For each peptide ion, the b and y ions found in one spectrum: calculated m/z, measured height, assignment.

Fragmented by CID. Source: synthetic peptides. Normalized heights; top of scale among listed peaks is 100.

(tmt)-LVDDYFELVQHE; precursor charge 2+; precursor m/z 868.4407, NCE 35
-----
<285.119, 13> <y2>,
<343.254, 16> <b1>,
<377.690, 4> <y6^2+>,
<413.178, 6> <y3>,
<442.323, 3> <b2>,
<512.246, 6> <y4>,
<557.350, 16> <b3>,
<590.269, 2> <y9^2+>,
<625.330, 8> <y5>,
<672.377, 41> <b4>,
<697.317, 18> <y11^2+>,
<754.373, 8> <y6>,
<794.914, 100> <b11^2+>,
<835.440, 34> <b5>,
<901.441, 4> <y7>,
<982.508, 13> <b6>,
<1064.505, 14> <y8>,
<1111.551, 36> <b7>,
<1179.532, 11> <y9>,
<1224.635, 32> <b8>,
<1294.559, 3> <y10>,
<1323.703, 52> <b9>,
<1393.627, 17> <y11>,
<1451.762, 38> <b10>
-----

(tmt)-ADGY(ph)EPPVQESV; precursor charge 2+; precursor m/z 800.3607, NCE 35
-----
<301.207, 2> <b1>,
<334.161, 4> <y3>,
<416.234, 2> <b2>,
<462.219, 16> <y4>,
<473.256, 3> <b3>,
<561.288, 2> <y5>,
<658.341, 9> <y6>,
<716.285, 14> <b4>,
<755.393, 73> <y7>,
<845.328, 100> <b5>,
<884.436, 6> <y8>,
<942.381, 10> <b6>,
<1039.433, 4> <b7>,
<1127.466, 2> <y9>,
<1138.502, 61> <b8>,
<1266.561, 17> <b9>,
<1395.603, 3> <b10>
-----

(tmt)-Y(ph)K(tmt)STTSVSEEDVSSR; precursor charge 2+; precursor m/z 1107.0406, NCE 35
-----
<349.183, 9> <y3>,
<411.185, 1> <y7^2+>,
<448.251, 100> <y4>,
<473.200, 8> <b1>,
<563.278, 30> <y5>,
<598.276, 1> <y11^2+>,
<653.346, 1> <b7^2+>,
<692.321, 31> <y6>,
<696.862, 1> <b8^2+>,
<761.384, 6> <b9^2+>,
<821.364, 22> <y7>,
<825.905, 9> <b10^2+>,
<830.458, 18> <b2>,
<870.944, 11> <y14^2+>,
<883.419, 29> <b11^2+>,
<908.396, 70> <y8>,
<917.490, 5> <b3>,
<932.953, 12> <b12^2+>,
<976.469, 7> <b13^2+>,
<1007.464, 33> <y9>,
<1018.537, 20> <b4>,
<1019.985, 32> <b14^2+>,
<1094.496, 20> <y10>,
<1119.585, 2> <b5>,
<1195.544, 26> <y11>,
<1206.617, 1> <b6>,
<1296.591, 20> <y12>,
<1305.686, 10> <b7>,
<1383.623, 16> <y13>,
<1392.718, 2> <b8>,
<1521.760, 19> <b9>,
<1650.803, 26> <b10>,
<1740.881, 7> <y14>,
<1765.830, 93> <b11>,
<1864.898, 16> <b12>,
<1951.930, 1> <b13>
-----

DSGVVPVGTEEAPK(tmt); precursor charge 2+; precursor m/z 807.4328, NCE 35
-----
<359.156, 14> <b4>,
<376.276, 8> <y1>,
<458.225, 28> <b5>,
<473.328, 36> <y2>,
<530.298, 2> <y8^2+>,
<544.366, 9> <y3>,
<555.277, 3> <b6>,
<578.824, 87> <y9^2+>,
<628.358, 20> <y10^2+>,
<654.346, 9> <b7>,
<673.408, 7> <y4>,
<677.893, 4> <y11^2+>,
<706.403, 3> <y12^2+>,
<711.367, 5> <b8>,
<749.919, 3> <y13^2+>,
<903.498, 5> <y6>,
<941.457, 4> <b10>,
<960.520, 19> <y7>,
<1059.588, 1> <y8>,
<1070.500, 7> <b11>,
<1141.537, 22> <b12>,
<1156.641, 100> <y9>,
<1238.590, 2> <b13>,
<1255.710, 6> <y10>
-----

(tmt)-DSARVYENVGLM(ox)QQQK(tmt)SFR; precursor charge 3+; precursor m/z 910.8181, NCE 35
-----
<717.383, 50> <b11^2+>,
<840.956, 50> <y12^2+>,
<1050.542, 50> <b7>,
<1161.617, 50> <b16^2+>,
<1278.668, 100> <b18^2+>
-----

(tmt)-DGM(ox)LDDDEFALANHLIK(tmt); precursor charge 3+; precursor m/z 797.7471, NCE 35
-----
<345.197, 6> <b1>,
<370.255, 12> <y4^2+>,
<376.276, 56> <y1>,
<427.276, 6> <y5^2+>,
<462.795, 6> <y6^2+>,
<489.360, 100> <y2>,
<519.337, 12> <y7^2+>,
<549.254, 12> <b3>,
<554.856, 12> <y8^2+>,
<602.444, 75> <y3>,
<628.390, 12> <y9^2+>,
<662.338, 12> <b4>,
<692.911, 19> <y10^2+>,
<739.503, 31> <y4>,
<750.425, 19> <y11^2+>,
<807.938, 12> <y12^2+>,
<853.546, 38> <y5>,
<865.452, 6> <y13^2+>,
<892.392, 19> <b6>,
<895.399, 75> <b14^2+>,
<921.994, 6> <y14^2+>,
<924.583, 38> <y6>,
<951.941, 75> <b15^2+>,
<1007.419, 19> <b7>,
<1008.483, 50> <b16^2+>,
<1024.022, 6> <y16^2+>,
<1037.667, 12> <y7>,
<1108.704, 19> <y8>,
<1136.462, 31> <b8>,
<1283.530, 12> <b9>,
<1354.567, 19> <b10>,
<1467.651, 12> <b11>,
<1538.688, 6> <b12>,
<1652.731, 12> <b13>
-----

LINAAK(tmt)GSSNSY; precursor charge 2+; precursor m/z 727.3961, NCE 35
-----
<227.175, 3> <b2>,
<269.113, 3> <y2>,
<341.218, 5> <b3>,
<383.156, 4> <y3>,
<412.255, 5> <b4>,
<470.188, 5> <y4>,
<483.293, 7> <b5>,
<486.253, 1> <y7^2+>,
<492.806, 3> <b8^2+>,
<521.772, 5> <y8^2+>,
<536.322, 5> <b9^2+>,
<557.220, 9> <y5>,
<593.343, 13> <b10^2+>,
<614.242, 77> <y6>,
<636.859, 100> <b11^2+>,
<670.854, 5> <y11^2+>,
<840.550, 56> <b6>,
<897.572, 12> <b7>,
<971.500, 22> <y7>,
<984.604, 20> <b8>,
<1042.537, 14> <y8>,
<1071.636, 15> <b9>,
<1113.574, 5> <y9>,
<1185.679, 1> <b10>,
<1227.617, 3> <y10>
-----